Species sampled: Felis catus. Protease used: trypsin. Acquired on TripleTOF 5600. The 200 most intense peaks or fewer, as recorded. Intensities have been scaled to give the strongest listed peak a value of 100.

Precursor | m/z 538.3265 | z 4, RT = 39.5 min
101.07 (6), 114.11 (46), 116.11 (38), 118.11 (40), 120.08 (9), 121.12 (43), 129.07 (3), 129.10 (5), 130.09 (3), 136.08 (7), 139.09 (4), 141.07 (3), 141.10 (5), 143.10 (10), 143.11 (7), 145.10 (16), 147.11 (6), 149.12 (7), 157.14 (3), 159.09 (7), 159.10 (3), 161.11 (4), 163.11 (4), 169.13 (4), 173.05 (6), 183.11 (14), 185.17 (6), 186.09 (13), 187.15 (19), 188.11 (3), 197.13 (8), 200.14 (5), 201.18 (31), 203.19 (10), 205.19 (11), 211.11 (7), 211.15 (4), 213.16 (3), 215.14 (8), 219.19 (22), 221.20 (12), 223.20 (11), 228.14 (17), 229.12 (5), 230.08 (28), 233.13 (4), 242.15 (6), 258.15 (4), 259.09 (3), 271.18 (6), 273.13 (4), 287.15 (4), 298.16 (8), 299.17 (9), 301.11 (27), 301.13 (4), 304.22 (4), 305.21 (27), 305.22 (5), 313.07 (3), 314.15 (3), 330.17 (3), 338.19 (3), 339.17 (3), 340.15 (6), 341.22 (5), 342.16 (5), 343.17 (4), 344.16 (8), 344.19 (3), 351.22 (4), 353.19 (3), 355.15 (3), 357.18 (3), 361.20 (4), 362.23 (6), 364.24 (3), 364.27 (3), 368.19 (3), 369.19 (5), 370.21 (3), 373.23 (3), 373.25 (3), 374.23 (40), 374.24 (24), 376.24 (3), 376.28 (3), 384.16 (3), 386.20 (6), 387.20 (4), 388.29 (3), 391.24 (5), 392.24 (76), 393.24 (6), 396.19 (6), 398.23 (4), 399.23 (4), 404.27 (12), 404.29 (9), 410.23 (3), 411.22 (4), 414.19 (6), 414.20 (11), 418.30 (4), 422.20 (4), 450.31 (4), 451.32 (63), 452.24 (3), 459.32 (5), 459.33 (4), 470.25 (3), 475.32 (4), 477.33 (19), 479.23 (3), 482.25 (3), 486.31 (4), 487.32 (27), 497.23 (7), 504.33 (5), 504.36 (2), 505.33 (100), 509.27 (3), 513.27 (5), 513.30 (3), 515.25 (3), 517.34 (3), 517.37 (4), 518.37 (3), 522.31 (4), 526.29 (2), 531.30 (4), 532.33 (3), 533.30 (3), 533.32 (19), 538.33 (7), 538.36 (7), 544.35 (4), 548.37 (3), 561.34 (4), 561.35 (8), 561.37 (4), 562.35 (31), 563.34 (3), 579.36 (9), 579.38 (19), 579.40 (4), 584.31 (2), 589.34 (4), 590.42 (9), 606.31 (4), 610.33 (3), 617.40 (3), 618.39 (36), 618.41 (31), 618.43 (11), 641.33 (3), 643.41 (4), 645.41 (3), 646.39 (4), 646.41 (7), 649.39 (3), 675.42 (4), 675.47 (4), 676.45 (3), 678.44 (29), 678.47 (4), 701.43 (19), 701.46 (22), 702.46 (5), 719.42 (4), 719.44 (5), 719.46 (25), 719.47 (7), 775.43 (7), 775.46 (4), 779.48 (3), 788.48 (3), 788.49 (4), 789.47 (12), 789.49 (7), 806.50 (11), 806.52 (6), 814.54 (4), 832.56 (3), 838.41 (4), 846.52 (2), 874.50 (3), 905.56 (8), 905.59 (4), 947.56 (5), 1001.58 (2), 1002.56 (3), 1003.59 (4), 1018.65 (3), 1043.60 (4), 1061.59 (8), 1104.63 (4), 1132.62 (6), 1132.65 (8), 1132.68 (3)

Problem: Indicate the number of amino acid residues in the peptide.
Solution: The peptide is 15 residues long.

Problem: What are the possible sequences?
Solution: [iTRAQ8plex]-SIITLDGGALVQVQK[iTRAQ8plex], probability 99%

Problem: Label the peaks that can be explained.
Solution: 101.07 (Q immonium); 114.11 (reporter ion); 116.11 (reporter ion); 118.11 (reporter ion); 121.12 (reporter ion); 186.09 (GGA internal); 230.08 (DGG internal); 242.15 (GAL internal); 299.17 (GGAL internal); 301.11 (DGGA internal); 305.21 (whole tag); 330.17 (TLD internal); 341.22 (LVQ internal); 392.24 (b1); 393.24 (b1 M+1); 451.32 (y1); 477.33 (a2); 487.32 (b2-H2O); 505.33 (b2); 562.35 (y2-NH3); 579.38 (y2); 590.42 (a3); 618.41 (b3); 678.44 (y3); 701.46 (b4-H2O); 702.46 (b4-H2O M+1); 719.46 (b4); 788.49 (y4-H2O); 789.47 (y4-NH3); 806.50 (y4); 814.54 (b5-H2O); 905.56 (y5); 947.56 (b6); 1018.65 (y6); 1043.60 (b8-H2O); 1132.65 (b9)

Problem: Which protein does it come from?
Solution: Cytosolic fatty-acid binding proteins domain-containing protein (FABP4, A0ABI7W7X0), residues 83 to 97.

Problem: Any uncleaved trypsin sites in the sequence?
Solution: Zero.

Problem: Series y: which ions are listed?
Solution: y1, y2, y3, y4, y5 and y6.